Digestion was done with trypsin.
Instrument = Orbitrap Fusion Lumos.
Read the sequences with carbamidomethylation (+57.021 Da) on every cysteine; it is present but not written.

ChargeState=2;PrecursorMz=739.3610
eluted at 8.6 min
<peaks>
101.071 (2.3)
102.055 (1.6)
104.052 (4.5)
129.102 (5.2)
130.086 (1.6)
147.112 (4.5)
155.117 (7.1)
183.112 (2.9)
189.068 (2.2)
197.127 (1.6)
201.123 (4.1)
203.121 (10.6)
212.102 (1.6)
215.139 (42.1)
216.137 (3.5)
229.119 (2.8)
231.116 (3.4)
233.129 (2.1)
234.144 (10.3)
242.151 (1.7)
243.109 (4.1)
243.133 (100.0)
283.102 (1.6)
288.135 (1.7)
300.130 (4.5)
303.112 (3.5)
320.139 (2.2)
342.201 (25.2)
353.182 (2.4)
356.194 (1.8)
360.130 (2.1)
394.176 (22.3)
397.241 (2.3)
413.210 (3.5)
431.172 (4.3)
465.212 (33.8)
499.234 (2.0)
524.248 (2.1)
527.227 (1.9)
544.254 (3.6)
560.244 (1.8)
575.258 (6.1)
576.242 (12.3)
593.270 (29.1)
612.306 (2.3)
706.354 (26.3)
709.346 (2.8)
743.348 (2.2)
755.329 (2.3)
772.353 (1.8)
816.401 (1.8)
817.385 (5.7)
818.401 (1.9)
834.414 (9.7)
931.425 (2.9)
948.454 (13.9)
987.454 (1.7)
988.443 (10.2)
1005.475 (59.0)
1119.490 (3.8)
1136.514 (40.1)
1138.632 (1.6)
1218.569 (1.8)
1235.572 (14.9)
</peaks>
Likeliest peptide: LEVMGNQLQACSK, 99%
Mods: only the fixed ones | Explained intensity: 88% | Backbone bonds with an ion: 11 of 12 | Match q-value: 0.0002 | Order taken from the database: L1-E2
Annotation:
<peaks>
101.071 (2.3) Imm-Q
102.055 (1.6) Imm-E
104.052 (4.5) Imm-M
129.102 (5.2) y1-H2O
130.086 (1.6) y1-NH3
147.112 (4.5) y1
155.117 (7.1) ?
183.112 (2.9) ?
189.068 (2.2) internal-MG
197.127 (1.6) ?
201.123 (4.1) internal-EV-CO
203.121 (10.6) internal-VM-CO
212.102 (1.6) ?
215.139 (42.1) a2
216.137 (3.5) ?
229.119 (2.8) internal-EV
231.116 (3.4) internal-VM
233.129 (2.1) ?
234.144 (10.3) y2
242.151 (1.7) internal-QL
243.109 (4.1) internal-NQ
243.133 (100.0) b2
283.102 (1.6) ?
288.135 (1.7) internal-VMG
300.130 (4.5) internal-GNQ
303.112 (3.5) internal-MGN
320.139 (2.2) ?
342.201 (25.2) b3
353.182 (2.4) ?
356.194 (1.8) internal-NQL
360.130 (2.1) internal-QAC
394.176 (22.3) y3
397.241 (2.3) ?
413.210 (3.5) internal-GNQL
431.172 (4.3) internal-MGNQ
465.212 (33.8) y4
499.234 (2.0) ?
524.248 (2.1) ?
527.227 (1.9) ?
544.254 (3.6) ?
560.244 (1.8) y10-NH3(2+)
575.258 (6.1) y5-H2O
576.242 (12.3) y5-NH3
593.270 (29.1) y5
612.306 (2.3) ?
706.354 (26.3) y6
709.346 (2.8) ?
743.348 (2.2) ?
755.329 (2.3) ?
772.353 (1.8) ?
816.401 (1.8) y7-H2O
817.385 (5.7) y7-NH3
818.401 (1.9) ?
834.414 (9.7) y7
931.425 (2.9) y8-NH3
948.454 (13.9) y8
987.454 (1.7) ?
988.443 (10.2) y9-NH3
1005.475 (59.0) y9
1119.490 (3.8) y10-NH3
1136.514 (40.1) y10
1138.632 (1.6) ?
1218.569 (1.8) ?
1235.572 (14.9) ?
</peaks>